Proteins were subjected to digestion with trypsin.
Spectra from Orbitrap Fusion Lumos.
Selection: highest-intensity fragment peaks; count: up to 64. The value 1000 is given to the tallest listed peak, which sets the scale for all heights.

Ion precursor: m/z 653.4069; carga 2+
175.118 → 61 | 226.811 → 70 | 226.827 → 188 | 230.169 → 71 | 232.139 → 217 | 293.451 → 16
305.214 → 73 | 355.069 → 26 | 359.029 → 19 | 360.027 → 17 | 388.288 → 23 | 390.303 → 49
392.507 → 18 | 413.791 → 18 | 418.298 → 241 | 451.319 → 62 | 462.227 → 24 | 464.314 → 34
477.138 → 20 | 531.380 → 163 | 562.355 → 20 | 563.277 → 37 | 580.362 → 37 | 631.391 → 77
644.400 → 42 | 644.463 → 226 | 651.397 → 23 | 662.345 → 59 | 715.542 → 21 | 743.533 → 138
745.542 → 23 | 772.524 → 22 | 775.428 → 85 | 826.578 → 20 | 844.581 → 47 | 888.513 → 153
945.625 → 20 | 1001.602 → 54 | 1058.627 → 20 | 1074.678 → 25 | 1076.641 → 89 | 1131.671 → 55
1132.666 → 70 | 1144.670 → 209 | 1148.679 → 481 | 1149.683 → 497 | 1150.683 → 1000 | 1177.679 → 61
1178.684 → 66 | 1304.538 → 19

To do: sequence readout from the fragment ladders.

The precursor has m/z 653.4069 and charge 2+, which gives a neutral mass of 1304.799 Da.

Reading from the C-terminal end, the y series starts at water plus a proton (19.018):
y1 175.118: +156.100 = R
y2 232.139: +57.021 = G
y4 462.227: +230.088 = a gap, perhaps E + T
y5 563.277: +101.050 = T
y6 662.345: +99.068 = V
y7 775.428: +113.083 = L/I
y8 888.513: +113.085 = L/I
Delta mass, final y ion to intact peptide (MH+): 417.29 = L/I with the terminal +304.21

b series from the N-terminal end, starting value H+ (1.007):
b1 418.298: +417.291 = L/I with the terminal +304.21
b2 531.380: +113.082 = L/I
b3 644.463: +113.083 = L/I
b4 743.533: +99.070 = V
b5 844.581: +101.048 = T
b6 945.625: +101.044 = T
b7 1074.678: +129.053 = E
Remainder from the last b ion to MH+ minus water: 213.12 = a gap, perhaps G + R, or N + V

Sequence matched: (tmtpro)-LLLVTTEGR (theoretical mass 1304.799 Da). Caveat: nothing in these steps tells L from I.

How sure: firm, 99%
Ion assignments:
* 175.118 = y1
* 232.139 = y2
* 305.214 = cleaved tag
* 390.303 = a1
* 418.298 = b1
* 462.227 = y4
* 531.380 = b2
* 563.277 = y5
* 644.400 = parent-H2O²⁺
* 644.463 = b3
* 662.345 = y6
* 715.542 = a4
* 743.533 = b4
* 775.428 = y7
* 844.581 = b5
* 888.513 = y8
* 945.625 = b6
* 1074.678 = b7